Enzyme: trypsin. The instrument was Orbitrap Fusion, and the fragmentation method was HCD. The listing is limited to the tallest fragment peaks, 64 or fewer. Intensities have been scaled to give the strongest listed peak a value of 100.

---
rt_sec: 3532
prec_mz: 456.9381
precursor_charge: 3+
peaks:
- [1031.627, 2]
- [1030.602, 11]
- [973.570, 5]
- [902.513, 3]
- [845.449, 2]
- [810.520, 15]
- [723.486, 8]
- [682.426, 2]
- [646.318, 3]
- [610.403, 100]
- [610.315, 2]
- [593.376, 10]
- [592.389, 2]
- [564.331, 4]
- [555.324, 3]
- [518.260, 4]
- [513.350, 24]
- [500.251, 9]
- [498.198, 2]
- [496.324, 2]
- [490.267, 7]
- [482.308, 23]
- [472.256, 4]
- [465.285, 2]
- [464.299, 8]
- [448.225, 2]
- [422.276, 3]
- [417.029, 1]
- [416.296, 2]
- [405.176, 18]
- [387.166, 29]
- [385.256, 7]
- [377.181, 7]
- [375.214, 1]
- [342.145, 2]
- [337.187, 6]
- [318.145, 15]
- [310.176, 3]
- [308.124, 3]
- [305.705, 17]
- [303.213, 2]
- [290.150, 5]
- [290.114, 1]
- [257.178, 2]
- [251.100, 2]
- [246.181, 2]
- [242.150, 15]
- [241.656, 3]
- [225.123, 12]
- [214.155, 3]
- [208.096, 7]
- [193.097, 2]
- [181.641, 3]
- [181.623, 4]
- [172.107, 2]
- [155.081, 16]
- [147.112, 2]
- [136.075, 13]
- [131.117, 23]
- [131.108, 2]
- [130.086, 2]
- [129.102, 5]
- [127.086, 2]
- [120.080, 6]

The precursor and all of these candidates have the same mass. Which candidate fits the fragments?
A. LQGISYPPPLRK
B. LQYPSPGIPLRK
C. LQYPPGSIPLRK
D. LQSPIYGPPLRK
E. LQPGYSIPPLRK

Final answer: E, LQPGYSIPPLRK. The b and y ions that match come to 9 for A, 7 for B, 7 for C, 9 for D and 13 for E.

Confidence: 99%
Peak annotations:
int(PG-CO) 127.086
y1-H2O 129.102
y1-NH3 130.086
Imm-Y 136.075
y1 147.112
int(PG) 155.081
a2 214.155
b2-NH3 225.123
b2 242.150
int(YS) 251.100
y4++ 257.178
int(GYS-H2O) 290.114
y2 303.213
y5++ 305.705
int(GYS) 308.124
int(PGY) 318.145
int(PGYS) 405.176
y3 416.296
int(PPLR) 464.299
y4-NH3 496.324
y4 513.350
int(PGYSI) 518.260
y10-H2O++ 555.324
y10++ 564.331
y5-NH3 593.376
y5 610.403
b6 646.318
y6 723.486
y7 810.520
y9 1030.602